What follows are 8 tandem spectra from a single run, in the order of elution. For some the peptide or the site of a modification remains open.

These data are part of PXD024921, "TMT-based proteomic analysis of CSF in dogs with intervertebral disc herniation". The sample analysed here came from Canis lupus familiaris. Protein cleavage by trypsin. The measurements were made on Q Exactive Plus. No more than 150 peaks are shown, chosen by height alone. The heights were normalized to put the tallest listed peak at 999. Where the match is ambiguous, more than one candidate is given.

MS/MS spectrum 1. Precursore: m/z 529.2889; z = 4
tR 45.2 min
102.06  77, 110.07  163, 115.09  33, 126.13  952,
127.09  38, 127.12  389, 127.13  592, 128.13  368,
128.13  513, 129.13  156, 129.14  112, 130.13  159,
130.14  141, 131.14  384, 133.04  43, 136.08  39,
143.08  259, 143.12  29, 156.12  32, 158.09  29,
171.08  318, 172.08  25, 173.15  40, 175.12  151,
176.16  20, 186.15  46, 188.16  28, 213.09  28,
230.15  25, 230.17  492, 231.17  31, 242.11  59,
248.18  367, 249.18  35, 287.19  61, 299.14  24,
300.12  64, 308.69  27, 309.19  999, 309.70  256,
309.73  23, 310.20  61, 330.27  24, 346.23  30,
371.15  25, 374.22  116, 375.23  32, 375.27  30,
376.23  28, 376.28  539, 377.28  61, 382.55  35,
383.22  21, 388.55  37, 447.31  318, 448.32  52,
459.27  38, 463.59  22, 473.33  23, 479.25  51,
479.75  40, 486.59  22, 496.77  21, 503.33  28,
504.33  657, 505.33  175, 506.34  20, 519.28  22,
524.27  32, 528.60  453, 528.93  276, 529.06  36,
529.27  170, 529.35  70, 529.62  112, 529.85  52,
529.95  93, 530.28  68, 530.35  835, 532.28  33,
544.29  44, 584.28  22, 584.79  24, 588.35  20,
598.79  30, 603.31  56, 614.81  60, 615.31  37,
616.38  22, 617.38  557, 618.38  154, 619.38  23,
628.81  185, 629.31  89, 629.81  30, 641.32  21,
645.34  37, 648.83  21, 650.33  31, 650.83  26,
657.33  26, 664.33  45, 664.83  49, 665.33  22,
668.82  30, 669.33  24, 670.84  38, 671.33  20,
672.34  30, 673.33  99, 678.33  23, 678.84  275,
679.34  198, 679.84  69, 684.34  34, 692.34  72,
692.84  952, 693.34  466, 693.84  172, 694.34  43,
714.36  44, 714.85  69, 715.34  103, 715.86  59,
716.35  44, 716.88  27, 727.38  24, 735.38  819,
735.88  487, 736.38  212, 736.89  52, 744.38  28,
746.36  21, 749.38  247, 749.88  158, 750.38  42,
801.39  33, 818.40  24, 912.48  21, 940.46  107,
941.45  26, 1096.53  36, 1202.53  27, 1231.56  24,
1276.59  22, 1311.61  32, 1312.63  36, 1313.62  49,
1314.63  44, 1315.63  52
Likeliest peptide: (+229.16)-GSP(+15.99)GEAGRP(+15.99)GEAGLP(+15.99)GAK(+229.16)
Match confidence: 75%
Close rivals: -
Matched peaks:
| m/z | ion |
|---|---|
| 309.19 | y4++ |
| 126.13 | tag reporter |
| 692.84 | b13++ |
| 504.33 | y3 |
| 127.13 | tag reporter |
| 617.38 | y4 |
| 376.28 | y1 |
| 128.13 | tag reporter |
| 230.17 | whole tag |
| 693.34 | b13++ isotope |
| 127.12 | tag reporter |
| 131.14 | tag reporter |
| 128.13 | tag reporter |
| 447.31 | y2 |
| 171.08 | internal P(+15.99)G |
| 143.08 | internal P(+15.99)G-CO |
| 309.70 | y4++ isotope |
| 749.38 | b14++ |
| 628.81 | b11++ |
| 505.33 | y3 isotope |
| 693.84 | b13++ 2nd isotope |
| 130.13 | tag reporter |
| 749.88 | b14++ isotope |
| 129.13 | tag reporter |
| 618.38 | y4 isotope |
| 130.14 | tag reporter |
| 374.22 | b2 |
| 129.14 | tag reporter |
| 940.46 | b8-NH3 |
| 629.31 | b11++ isotope |
| 102.06 | imm E |
| 300.12 | internal P(+15.99)GE |
| 377.28 | y1 isotope |
| 310.20 | y4++ 2nd isotope |
| 287.19 | b1 |
| 242.11 | internal P(+15.99)GA |
| 448.32 | y2 isotope |
| 479.25 | b8++ |
| 664.83 | b12++ isotope |
| 664.33 | b12++ |
| 544.29 | b4 |
| 694.34 | b13++ 3rd isotope |
| 750.38 | b14++ 2nd isotope |
| 479.75 | b8++ isotope |
| 459.27 | a3 |
| 801.39 | b7 |
| 375.23 | b2 isotope |
| 231.17 | whole tag isotope |
| 629.81 | b11++ 2nd isotope |
| 346.23 | a2 |
| 744.38 | b6 |
| 371.15 | internal P(+15.99)GEA |
| 172.08 | internal P(+15.99)G isotope |
| 619.38 | y4 2nd isotope |
| 584.28 | internal P(+15.99)GEAGR |
| 506.34 | y3 2nd isotope |

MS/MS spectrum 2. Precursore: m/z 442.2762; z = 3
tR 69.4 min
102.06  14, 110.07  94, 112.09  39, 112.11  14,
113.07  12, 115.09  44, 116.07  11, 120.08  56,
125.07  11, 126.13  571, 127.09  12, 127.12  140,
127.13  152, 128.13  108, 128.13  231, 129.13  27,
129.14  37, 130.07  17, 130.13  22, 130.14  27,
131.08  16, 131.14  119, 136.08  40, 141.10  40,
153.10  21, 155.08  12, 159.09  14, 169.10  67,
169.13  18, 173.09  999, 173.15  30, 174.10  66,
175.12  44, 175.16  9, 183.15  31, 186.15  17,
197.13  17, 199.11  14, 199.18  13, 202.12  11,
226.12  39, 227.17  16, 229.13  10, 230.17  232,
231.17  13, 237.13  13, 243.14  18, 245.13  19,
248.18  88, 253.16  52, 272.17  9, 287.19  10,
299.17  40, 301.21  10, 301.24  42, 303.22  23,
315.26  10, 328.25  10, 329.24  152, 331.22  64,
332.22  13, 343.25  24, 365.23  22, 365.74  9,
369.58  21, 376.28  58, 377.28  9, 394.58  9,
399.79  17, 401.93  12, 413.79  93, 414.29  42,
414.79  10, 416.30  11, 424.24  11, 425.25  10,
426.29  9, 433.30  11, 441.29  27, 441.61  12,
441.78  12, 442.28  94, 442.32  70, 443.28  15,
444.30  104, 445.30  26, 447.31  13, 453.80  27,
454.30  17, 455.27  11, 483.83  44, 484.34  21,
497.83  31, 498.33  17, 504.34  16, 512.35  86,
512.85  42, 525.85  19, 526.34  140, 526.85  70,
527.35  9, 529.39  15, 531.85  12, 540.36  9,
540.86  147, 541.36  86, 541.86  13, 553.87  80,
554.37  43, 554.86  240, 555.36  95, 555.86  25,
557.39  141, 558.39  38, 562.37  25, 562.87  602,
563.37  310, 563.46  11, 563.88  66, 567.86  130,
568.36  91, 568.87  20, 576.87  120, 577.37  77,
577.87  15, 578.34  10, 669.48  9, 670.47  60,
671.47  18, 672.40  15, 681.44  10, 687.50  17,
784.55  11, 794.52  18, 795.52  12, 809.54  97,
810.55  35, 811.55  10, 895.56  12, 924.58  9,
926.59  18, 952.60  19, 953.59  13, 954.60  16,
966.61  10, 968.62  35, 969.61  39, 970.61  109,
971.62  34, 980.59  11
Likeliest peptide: unidentified

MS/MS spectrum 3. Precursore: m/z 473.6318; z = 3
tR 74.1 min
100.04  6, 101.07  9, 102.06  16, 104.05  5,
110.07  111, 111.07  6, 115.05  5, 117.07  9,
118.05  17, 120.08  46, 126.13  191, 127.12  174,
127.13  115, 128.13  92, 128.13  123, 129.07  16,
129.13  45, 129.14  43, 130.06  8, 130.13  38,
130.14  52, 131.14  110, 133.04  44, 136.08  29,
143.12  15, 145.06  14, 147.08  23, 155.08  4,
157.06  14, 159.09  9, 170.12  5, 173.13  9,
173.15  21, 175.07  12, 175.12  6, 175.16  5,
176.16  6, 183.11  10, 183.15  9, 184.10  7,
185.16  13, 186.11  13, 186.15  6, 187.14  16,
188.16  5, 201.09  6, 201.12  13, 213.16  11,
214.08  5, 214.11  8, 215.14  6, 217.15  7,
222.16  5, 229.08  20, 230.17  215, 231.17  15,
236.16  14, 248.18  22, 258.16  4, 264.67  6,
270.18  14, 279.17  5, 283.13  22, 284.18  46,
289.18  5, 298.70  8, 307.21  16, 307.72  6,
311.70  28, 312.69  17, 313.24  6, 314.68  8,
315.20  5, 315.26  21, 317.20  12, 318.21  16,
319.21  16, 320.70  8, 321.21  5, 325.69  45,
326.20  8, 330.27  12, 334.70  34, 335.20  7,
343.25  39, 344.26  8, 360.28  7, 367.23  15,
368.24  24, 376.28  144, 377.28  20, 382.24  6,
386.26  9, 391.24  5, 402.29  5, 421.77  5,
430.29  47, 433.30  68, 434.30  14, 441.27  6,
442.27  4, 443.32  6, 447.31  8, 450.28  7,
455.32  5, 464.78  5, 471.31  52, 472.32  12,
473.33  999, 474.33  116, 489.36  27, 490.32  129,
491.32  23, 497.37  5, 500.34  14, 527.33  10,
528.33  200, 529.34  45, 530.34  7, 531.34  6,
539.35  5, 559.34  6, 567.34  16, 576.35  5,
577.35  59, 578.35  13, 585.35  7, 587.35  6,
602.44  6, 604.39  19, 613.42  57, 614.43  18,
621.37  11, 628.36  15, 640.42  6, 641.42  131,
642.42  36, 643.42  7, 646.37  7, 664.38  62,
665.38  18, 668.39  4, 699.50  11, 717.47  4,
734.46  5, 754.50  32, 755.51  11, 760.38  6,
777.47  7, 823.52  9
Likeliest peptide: (+229.16)-IQGILSSGGK(+229.16) picked at isotope +1
Match confidence: 99%
Close rivals: -
Mods: a TMT 6/10/11-plex tag on the N-terminus and a TMT 6/10/11-plex tag on K10
Theoretical neutral mass: 1416.8706 Da
Intensity explained: 53%
Taxon: Canis lupus
Matched peaks:
| m/z | ion |
|---|---|
| 230.17 | whole tag |
| 528.33 | b3 |
| 126.13 | tag reporter |
| 127.12 | tag reporter |
| 376.28 | y1 |
| 641.42 | b4 |
| 490.32 | y3 |
| 128.13 | tag reporter |
| 127.13 | tag reporter |
| 131.14 | tag reporter |
| 128.13 | tag reporter |
| 433.30 | y2 |
| 664.38 | y5 |
| 577.35 | y4 |
| 613.42 | a4 |
| 471.31 | b2 |
| 130.14 | tag reporter |
| 529.34 | b3 isotope |
| 129.13 | tag reporter |
| 129.14 | tag reporter |
| 343.25 | b1 |
| 130.13 | tag reporter |
| 642.42 | b4 isotope |
| 754.50 | b5 |
| 491.32 | y3 isotope |
| 147.08 | internal SS-CO |
| 315.26 | a1 |
| 377.28 | y1 isotope |
| 614.43 | a4 isotope |
| 665.38 | y5 isotope |
| 231.17 | whole tag isotope |
| 434.30 | y2 isotope |
| 145.06 | internal SG |
| 500.34 | a3 |
| 157.06 | internal SS-H2O |
| 578.35 | y4 isotope |
| 201.12 | internal LS |
| 472.32 | b2 isotope |
| 175.07 | internal SS |
| 755.51 | b5 isotope |
| 183.11 | internal LS-H2O |
| 823.52 | b6-H2O |
| 117.07 | internal SG-CO |
| 101.07 | imm Q |
| 173.13 | internal LS-CO |
| 344.26 | b1 isotope |
| 777.47 | y6 |
| 217.15 | y2++ |
| 643.42 | b4 2nd isotope |
| 530.34 | b3 2nd isotope |
| 646.37 | y5-H2O |
| 559.34 | y4-H2O |
| 443.32 | a2 |
| 289.18 | y4++ |
| 115.05 | internal GG |

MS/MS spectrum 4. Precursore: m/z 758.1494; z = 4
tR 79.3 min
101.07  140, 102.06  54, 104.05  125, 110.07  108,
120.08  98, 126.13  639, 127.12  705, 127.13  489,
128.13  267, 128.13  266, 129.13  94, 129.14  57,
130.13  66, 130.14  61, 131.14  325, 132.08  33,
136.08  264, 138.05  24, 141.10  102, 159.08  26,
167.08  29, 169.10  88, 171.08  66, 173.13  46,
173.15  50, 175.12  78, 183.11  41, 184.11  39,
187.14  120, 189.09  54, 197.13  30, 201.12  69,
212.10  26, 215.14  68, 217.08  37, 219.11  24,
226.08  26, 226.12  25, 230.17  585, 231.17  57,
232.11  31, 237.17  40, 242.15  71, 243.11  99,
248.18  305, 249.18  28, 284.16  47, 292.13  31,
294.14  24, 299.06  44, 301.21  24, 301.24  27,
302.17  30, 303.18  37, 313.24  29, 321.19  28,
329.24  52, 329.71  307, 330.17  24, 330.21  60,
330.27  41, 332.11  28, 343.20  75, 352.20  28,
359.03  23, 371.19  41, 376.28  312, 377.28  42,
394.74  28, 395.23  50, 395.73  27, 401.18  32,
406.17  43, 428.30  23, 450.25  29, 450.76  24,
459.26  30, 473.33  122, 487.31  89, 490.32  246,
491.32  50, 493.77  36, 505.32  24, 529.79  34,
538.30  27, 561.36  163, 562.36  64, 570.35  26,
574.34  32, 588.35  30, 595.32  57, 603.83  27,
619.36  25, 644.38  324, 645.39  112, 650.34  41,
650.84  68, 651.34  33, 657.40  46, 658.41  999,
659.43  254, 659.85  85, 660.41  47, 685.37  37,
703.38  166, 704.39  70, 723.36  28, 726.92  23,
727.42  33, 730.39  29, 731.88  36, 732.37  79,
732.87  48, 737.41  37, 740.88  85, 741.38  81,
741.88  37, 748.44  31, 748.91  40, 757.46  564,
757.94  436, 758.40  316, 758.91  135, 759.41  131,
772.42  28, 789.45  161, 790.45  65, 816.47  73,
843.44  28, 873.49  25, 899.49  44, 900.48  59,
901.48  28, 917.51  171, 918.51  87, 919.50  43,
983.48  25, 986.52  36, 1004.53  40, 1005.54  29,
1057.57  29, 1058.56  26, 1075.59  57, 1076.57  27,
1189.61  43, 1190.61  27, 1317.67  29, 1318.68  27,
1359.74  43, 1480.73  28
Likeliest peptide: EK(+229.16)TDLTSANQYMSTVTIQMPANK(+229.16)
Match confidence: 99%
Close rivals: -
Mods: a TMT 6/10/11-plex tag on K2 and a TMT 6/10/11-plex tag on K23
Theoretical neutral mass: 3028.5615 Da
Intensity explained: 68%
Taxon: Canis lupus
Matched peaks:
| m/z | ion |
|---|---|
| 658.41 | y4 |
| 127.12 | tag reporter |
| 126.13 | tag reporter |
| 230.17 | whole tag |
| 127.13 | tag reporter |
| 131.14 | tag reporter |
| 376.28 | y1 |
| 329.71 | y4++ |
| 128.13 | tag reporter |
| 128.13 | tag reporter |
| 136.08 | imm Y |
| 490.32 | y2 |
| 917.51 | b6 |
| 703.38 | b4 |
| 561.36 | y3 |
| 789.45 | y5 |
| 101.07 | imm Q |
| 104.05 | imm M |
| 187.14 | internal LT-CO |
| 141.10 | internal PA-CO |
| 243.11 | internal NQ |
| 129.13 | tag reporter |
| 487.31 | b2 |
| 169.10 | internal PA |
| 918.51 | b6 isotope |
| 740.88 | b11++ |
| 741.38 | b11++ isotope |
| 732.37 | b11-NH3++ |
| 343.20 | b4-H2O++ |
| 816.47 | b5 |
| 242.15 | internal IQ |
| 704.39 | b4 isotope |
| 201.12 | internal TV |
| 650.84 | b10-NH3++ |
| 215.14 | internal LT |
| 130.13 | tag reporter |
| 171.08 | internal TS-H2O |
| 790.45 | y5 isotope |
| 562.36 | y3 isotope |
| 130.14 | tag reporter |
| 330.21 | y4++ isotope |
| 900.48 | b6-NH3 |
| 129.14 | tag reporter |
| 595.32 | b9++ |
| 1075.59 | b8 |
| 231.17 | whole tag isotope |
| 189.09 | internal TS |
| 102.06 | a1 |
| 395.23 | y5++ |
| 732.87 | b11-NH3++ isotope |
| 284.16 | internal LTS-H2O |
| 173.13 | internal TV-CO |
| 899.49 | b6-H2O |
| 406.17 | internal NQY |
| 1189.61 | b9 |
| 377.28 | y1 isotope |
| 650.34 | b10-H2O++ |
| 183.11 | internal TV-H2O |
| 1004.53 | b7 |
| 685.37 | b4-H2O |
| 217.08 | internal TD |
| 741.88 | b11++ 2nd isotope |
| 493.77 | b7-H2O++ |
| 731.88 | b11-H2O++ |
| 529.79 | b8-NH3++ |
| 651.34 | b10-NH3++ isotope |
| 401.18 | internal SANQ |
| 574.34 | internal K(+229.16)TD |
| 292.13 | internal QY |
| 197.13 | internal LT-H2O |
| 302.17 | internal LTS |
| 459.26 | b6++ |
| 588.35 | b3 |
| 450.25 | b6-H2O++ |
| 1057.57 | b8-H2O |
| 1005.54 | b7 isotope |
| 1317.67 | b10 |
| 352.20 | b4++ |
| 321.19 | y4-NH3++ |
| 901.48 | b6-NH3 isotope |
| 1480.73 | b11 |
| 772.42 | y5-NH3 |
| 538.30 | b8++ |
| 1190.61 | b9 isotope |
| 395.73 | y5++ isotope |
| 1318.68 | b10 isotope |
| 159.08 | internal SA |
| 570.35 | b3-H2O |
| 450.76 | b6-H2O++ isotope |

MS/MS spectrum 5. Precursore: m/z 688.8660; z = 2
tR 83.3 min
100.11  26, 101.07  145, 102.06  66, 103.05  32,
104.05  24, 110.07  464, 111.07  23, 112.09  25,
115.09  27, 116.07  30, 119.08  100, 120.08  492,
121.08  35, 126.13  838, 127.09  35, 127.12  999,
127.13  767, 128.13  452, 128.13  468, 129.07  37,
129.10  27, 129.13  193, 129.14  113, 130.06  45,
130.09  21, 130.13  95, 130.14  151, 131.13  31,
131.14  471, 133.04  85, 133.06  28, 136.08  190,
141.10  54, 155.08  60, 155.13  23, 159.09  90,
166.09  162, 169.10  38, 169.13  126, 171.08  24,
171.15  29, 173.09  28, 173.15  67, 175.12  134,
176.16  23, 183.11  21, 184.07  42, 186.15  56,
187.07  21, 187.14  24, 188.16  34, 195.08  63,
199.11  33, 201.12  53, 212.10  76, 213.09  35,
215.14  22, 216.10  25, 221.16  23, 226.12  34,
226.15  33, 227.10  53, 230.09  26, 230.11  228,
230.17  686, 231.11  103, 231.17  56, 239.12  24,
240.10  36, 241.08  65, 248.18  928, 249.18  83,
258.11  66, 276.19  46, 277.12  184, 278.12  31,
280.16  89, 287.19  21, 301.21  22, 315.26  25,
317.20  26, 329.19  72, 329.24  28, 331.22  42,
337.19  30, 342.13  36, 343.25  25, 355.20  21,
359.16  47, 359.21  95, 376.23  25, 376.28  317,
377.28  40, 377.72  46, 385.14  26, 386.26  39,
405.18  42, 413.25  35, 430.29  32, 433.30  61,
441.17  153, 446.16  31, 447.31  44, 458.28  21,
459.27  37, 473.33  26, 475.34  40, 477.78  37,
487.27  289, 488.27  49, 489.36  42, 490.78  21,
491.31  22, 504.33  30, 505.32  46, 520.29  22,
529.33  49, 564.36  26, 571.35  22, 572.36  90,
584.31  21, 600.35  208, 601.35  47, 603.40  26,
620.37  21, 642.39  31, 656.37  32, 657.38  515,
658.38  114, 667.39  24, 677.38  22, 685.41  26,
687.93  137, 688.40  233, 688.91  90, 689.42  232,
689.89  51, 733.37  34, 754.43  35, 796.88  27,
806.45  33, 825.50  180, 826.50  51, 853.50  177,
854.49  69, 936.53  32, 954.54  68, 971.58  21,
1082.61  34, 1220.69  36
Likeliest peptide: (+229.16)-EQIGPVTQEF
Match confidence: 80%
Close rivals: (+229.16)-EQLGPVTQEF (20%)
Matched peaks under the best match:
| m/z | ion |
|---|---|
| 127.12 | tag reporter |
| 126.13 | tag reporter |
| 127.13 | tag reporter |
| 230.17 | whole tag |
| 657.38 | b4 |
| 120.08 | imm F |
| 131.14 | tag reporter |
| 128.13 | tag reporter |
| 128.13 | tag reporter |
| 487.27 | b2 |
| 600.35 | b3 |
| 129.13 | tag reporter |
| 277.12 | y2-H2O |
| 825.50 | a6 |
| 853.50 | b6 |
| 166.09 | y1 |
| 130.14 | tag reporter |
| 101.07 | imm Q |
| 658.38 | b4 isotope |
| 129.14 | tag reporter |
| 130.13 | tag reporter |
| 359.21 | b1 |
| 572.36 | a3 |
| 854.49 | b6 isotope |
| 954.54 | b7 |
| 102.06 | imm E |
| 231.17 | whole tag isotope |
| 488.27 | b2 isotope |
| 601.35 | b3 isotope |
| 359.16 | internal TQE |
| 405.18 | y3-H2O |
| 331.22 | a1 |
| 459.27 | a2 |
| 754.43 | b5 |
| 121.08 | imm F isotope |
| 1082.61 | b8 |
| 936.53 | b7-H2O |
| 278.12 | y2-H2O isotope |
| 355.20 | internal GPVT |

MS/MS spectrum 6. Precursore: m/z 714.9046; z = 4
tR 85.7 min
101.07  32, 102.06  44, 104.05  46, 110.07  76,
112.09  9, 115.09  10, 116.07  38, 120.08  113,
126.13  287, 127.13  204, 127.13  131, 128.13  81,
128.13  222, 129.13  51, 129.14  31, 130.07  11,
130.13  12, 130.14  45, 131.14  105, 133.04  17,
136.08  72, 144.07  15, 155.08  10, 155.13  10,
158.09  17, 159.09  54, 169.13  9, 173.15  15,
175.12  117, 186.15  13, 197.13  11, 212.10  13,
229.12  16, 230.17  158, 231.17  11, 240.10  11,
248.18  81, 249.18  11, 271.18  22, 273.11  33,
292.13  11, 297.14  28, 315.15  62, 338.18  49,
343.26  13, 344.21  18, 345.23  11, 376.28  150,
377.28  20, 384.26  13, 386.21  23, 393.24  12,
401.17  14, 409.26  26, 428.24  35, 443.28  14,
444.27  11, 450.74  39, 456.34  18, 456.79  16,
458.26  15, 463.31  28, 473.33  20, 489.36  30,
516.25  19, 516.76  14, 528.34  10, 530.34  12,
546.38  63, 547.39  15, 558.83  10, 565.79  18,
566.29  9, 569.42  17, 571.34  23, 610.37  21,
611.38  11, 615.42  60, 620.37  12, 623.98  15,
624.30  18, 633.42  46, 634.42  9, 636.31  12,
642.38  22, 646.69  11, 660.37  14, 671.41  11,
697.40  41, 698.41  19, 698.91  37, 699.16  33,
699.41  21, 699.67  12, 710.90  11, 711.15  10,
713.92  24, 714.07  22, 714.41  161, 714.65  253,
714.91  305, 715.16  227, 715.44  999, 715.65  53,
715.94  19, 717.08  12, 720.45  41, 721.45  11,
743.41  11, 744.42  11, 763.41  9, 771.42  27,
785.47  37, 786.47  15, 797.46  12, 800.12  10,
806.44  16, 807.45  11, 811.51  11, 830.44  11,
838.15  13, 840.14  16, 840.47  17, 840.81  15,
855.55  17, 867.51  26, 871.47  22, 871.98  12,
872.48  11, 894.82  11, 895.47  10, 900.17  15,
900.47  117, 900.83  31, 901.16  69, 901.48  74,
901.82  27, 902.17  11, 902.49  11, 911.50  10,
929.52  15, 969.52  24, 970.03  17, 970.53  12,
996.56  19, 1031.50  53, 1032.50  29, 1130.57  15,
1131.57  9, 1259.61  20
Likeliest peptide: (+229.16)-NNPK(+229.16)FMETVAEK(+229.16)ALQEYR picked at isotope +1
Match confidence: 15%
Close rivals: (+229.16)-ILLQGTPVAQM(+15.99)VEDAIDGDRLK(+229.16) (10%)
Matched peaks under the best match:
| m/z | ion |
|---|---|
| 126.13 | tag reporter |
| 714.65 | parent++++ |
| 128.13 | tag reporter |
| 127.13 | tag reporter |
| 230.17 | whole tag |
| 127.13 | tag reporter |
| 175.12 | y1 |
| 120.08 | imm F |
| 131.14 | tag reporter |
| 128.13 | tag reporter |
| 136.08 | imm Y |
| 129.13 | tag reporter |
| 338.18 | y2 |
| 104.05 | imm M |
| 130.14 | tag reporter |
| 102.06 | imm E |
| 101.07 | imm Q |
| 129.14 | tag reporter |
| 344.21 | b1 |
| 840.47 | b16+++ isotope |
| 158.09 | y1-NH3 |
| 456.79 | b4++ |
| 840.14 | b16+++ |
| 840.81 | b16+++ 2nd isotope |
| 458.26 | b2 |
| 660.37 | b7++ |
| 838.15 | y17+++ |
| 130.13 | tag reporter |
| 231.17 | whole tag isotope |
| 710.90 | b8++ |
| 800.12 | y16+++ |
| 112.09 | imm R-NH3 |

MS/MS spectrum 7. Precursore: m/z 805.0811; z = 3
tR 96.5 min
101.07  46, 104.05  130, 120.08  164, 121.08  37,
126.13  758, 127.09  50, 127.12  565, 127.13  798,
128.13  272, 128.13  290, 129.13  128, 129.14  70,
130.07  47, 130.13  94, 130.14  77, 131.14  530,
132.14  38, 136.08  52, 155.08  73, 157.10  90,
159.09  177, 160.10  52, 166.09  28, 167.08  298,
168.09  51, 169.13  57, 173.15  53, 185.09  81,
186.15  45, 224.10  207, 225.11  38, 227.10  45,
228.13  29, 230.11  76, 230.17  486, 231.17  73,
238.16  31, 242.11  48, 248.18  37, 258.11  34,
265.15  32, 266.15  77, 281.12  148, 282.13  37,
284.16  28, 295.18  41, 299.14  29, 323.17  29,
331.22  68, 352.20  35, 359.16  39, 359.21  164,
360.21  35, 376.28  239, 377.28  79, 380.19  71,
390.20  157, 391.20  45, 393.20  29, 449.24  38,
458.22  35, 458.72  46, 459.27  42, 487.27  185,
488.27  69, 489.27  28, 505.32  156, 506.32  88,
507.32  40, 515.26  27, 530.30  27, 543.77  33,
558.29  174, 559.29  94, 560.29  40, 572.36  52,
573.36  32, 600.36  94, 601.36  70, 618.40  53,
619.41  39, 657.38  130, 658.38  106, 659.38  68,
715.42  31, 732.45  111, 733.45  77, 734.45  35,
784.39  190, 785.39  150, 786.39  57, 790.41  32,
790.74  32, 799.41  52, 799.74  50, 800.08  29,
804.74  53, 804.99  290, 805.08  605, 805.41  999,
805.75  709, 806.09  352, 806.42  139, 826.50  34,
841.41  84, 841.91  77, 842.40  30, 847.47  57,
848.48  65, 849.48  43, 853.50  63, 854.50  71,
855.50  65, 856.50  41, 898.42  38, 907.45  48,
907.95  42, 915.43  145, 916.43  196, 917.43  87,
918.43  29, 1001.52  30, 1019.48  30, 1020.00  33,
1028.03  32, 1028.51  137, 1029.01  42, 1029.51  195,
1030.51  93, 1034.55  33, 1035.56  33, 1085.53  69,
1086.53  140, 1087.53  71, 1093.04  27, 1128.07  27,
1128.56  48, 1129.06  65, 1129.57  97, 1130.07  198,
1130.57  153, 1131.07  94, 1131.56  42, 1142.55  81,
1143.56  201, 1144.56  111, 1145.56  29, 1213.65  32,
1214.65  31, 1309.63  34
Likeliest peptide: (+229.16)-EQIGPVTQEFWDNLEK(+229.16) and a sodium ion in place of a proton (+21.982 Da), position not fixed by the fragments
Match confidence: 70%
Close rivals: (+229.16)-EQLGPVTQEFWDNLEK(+229.16), carrying a sodium ion in place of a proton (+21.982 Da) at an undetermined site (15%)
Matched peaks under the best match:
| m/z | ion |
|---|---|
| 127.13 | tag reporter |
| 126.13 | tag reporter |
| 127.12 | tag reporter |
| 131.14 | tag reporter |
| 230.17 | whole tag |
| 128.13 | tag reporter |
| 128.13 | tag reporter |
| 376.28 | y1 |
| 487.27 | b2 |
| 159.09 | imm W |
| 120.08 | imm F |
| 359.21 | b1 |
| 505.32 | y2 |
| 657.38 | b4 |
| 129.13 | tag reporter |
| 732.45 | y4 |
| 658.38 | b4 isotope |
| 600.36 | b3 |
| 130.13 | tag reporter |
| 506.32 | y2 isotope |
| 377.28 | y1 isotope |
| 733.45 | y4 isotope |
| 130.14 | tag reporter |
| 231.17 | whole tag isotope |
| 601.36 | b3 isotope |
| 129.14 | tag reporter |
| 488.27 | b2 isotope |
| 659.38 | b4 2nd isotope |
| 331.22 | a1 |
| 853.50 | b6 |
| 847.47 | y5 |
| 618.40 | y3 |
| 799.41 | parent-NH3+++ |
| 160.10 | imm W isotope |
| 572.36 | a3 |
| 799.74 | parent-NH3+++ isotope |
| 907.45 | y13++ |
| 101.07 | imm Q |
| 459.27 | a2 |
| 907.95 | y13++ isotope |
| 507.32 | y2 2nd isotope |
| 619.41 | y3 isotope |
| 132.14 | tag reporter isotope |
| 121.08 | imm F isotope |
| 734.45 | y4 2nd isotope |
| 360.21 | b1 isotope |
| 573.36 | a3 isotope |
| 1028.03 | y15++ |
| 715.42 | y4-NH3 |
| 800.08 | parent-NH3+++ 2nd isotope |
| 489.27 | b2 2nd isotope |

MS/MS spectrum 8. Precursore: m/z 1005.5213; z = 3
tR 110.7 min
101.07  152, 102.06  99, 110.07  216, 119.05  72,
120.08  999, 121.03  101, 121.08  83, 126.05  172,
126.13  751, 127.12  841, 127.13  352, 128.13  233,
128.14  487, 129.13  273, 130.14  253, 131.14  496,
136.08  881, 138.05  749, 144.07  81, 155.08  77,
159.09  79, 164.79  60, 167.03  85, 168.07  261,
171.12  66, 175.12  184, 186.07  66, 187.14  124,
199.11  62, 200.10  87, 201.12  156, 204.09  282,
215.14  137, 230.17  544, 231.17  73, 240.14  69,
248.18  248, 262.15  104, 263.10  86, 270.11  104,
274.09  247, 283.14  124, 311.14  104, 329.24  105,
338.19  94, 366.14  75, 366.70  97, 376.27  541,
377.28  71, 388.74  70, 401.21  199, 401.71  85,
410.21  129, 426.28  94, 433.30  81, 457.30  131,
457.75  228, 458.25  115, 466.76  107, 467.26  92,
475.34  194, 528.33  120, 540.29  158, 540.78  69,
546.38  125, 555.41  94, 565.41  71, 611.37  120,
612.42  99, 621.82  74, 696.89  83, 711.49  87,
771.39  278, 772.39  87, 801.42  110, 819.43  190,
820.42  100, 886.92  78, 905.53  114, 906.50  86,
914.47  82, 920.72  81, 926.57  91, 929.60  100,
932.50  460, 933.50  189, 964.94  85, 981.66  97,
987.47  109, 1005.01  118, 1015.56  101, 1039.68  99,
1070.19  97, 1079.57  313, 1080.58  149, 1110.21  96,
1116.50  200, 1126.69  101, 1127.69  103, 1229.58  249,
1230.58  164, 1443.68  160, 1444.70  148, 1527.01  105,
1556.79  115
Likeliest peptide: (+229.16)-QVAM(+15.99)GSLFYLTLDVLETDC(+57.02)HVLSR picked at isotope +2
Match confidence: 98%
Close rivals: -
Mods: a TMT 6/10/11-plex tag on the N-terminus, oxidation on M4 and carbamidomethylation on C19
Theoretical neutral mass: 3011.5299 Da
Intensity explained: 53%
Taxon: Canis lupus
Matched peaks:
| m/z | ion |
|---|---|
| 120.08 | imm F |
| 136.08 | imm Y |
| 127.12 | tag reporter |
| 126.13 | tag reporter |
| 230.17 | whole tag |
| 131.14 | tag reporter |
| 128.14 | tag reporter |
| 932.50 | b7 |
| 127.13 | tag reporter |
| 1079.57 | b8 |
| 771.39 | y6 |
| 129.13 | tag reporter |
| 130.14 | tag reporter |
| 1229.58 | y10 |
| 128.13 | tag reporter |
| 110.07 | imm H |
| 1116.50 | y9 |
| 819.43 | b6 |
| 933.50 | b7 isotope |
| 175.12 | y1 |
| 1230.58 | y10 isotope |
| 1443.68 | y12 |
| 101.07 | imm Q |
| 457.30 | b2 |
| 528.33 | b3 |
| 611.37 | y5 |
| 1556.79 | y13 |
| 801.42 | b6-H2O |
| 987.47 | y8 |
| 262.15 | y2 |
| 820.42 | y14-H2O++ |
| 102.06 | imm E |
| 772.39 | y6 isotope |
| 121.08 | imm F isotope |
| 231.17 | whole tag isotope |